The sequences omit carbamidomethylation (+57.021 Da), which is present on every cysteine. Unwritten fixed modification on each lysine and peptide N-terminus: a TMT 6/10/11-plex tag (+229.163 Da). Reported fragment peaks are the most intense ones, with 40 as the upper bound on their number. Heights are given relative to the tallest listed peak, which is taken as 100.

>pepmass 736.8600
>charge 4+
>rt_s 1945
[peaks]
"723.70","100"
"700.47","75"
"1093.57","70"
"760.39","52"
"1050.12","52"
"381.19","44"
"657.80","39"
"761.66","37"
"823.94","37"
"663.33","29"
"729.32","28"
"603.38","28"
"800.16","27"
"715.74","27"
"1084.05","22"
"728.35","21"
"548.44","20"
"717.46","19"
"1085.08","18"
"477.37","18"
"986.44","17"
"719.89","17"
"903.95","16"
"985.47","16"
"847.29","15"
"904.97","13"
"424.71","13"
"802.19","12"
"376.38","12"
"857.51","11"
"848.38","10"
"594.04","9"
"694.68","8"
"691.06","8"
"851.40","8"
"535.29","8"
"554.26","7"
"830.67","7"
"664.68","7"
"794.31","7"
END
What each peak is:
* 376.38 = y1
* 477.37 = y2
* 548.44 = y3
* 663.33 = y4
* 760.39 = y5
* 847.29 = y6
* 802.19 = b9(2+)
* 830.67 = b10(2+)
* 554.26 = b10(3+)
* 903.95 = b11(2+)
* 985.47 = b12(2+)
* 761.66 = b15(3+)
* 1084.05 = b14-H2O(2+)
* 848.38 = y6 13C
Candidate: GNHCEECKEGFYQSPDATK
Confidence in the match: near certain, 99%
Not ruled out: -
Modified residues: only the fixed ones
Molecular formula: C117[13C]12H197N30[15N]3O41S2
Calculated mass: 2943.4100 Da
Share of listed intensity explained: 28%
Bond coverage: 10 of 18
From protein: Multiple epidermal growth factor-like domains protein 9 (MEGF9, Q9H1U4)
Organism: Homo sapiens
Neutral mass: 2943.411 Da
Stretches of unproven order: G1-E9

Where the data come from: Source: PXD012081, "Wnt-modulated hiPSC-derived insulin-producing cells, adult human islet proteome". The origin of the sample is Homo sapiens. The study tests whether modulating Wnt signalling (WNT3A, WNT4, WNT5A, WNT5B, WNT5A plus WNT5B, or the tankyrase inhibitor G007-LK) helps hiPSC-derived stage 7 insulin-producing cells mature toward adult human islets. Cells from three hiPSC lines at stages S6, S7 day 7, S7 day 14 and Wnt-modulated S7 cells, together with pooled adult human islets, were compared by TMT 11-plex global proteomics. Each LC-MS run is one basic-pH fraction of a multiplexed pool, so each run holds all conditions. Sample details: run type: fraction series; material: hiPSC-derived pancreatic endocrine cells and adult pancreatic islets (mixed in TMT pool); extract: basic pH reversed-phase peptide fraction. Peptides were produced with trypsin as the protease. The mass spectrometer used was Orbitrap Fusion, with CID as the fragmentation method. Fragment masses are of low resolution, good to about 0.5 m/z.